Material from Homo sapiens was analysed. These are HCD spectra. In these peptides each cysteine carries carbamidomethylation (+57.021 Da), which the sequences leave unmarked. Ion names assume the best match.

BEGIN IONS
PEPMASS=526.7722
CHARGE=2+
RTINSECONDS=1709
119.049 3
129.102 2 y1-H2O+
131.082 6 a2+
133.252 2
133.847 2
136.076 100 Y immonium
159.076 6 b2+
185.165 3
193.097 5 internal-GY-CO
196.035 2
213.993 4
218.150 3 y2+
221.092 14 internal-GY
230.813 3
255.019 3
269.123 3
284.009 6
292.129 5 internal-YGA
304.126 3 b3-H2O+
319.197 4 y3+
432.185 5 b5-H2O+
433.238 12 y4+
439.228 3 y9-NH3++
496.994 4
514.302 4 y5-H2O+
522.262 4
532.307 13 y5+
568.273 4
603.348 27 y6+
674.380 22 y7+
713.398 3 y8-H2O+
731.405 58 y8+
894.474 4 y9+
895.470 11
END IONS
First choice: TGYGAAVNTAK
Confidence: 99%
Alternatives: n/a
Modified residues: none
Calculated monoisotopic mass: 1051.5298 Da
Precursor error: +0.0 ppm
Explained intensity: 85%
Bonds covered: 8 of 10
Organism: Homo sapiens
Measured neutral mass: 1051.530 Da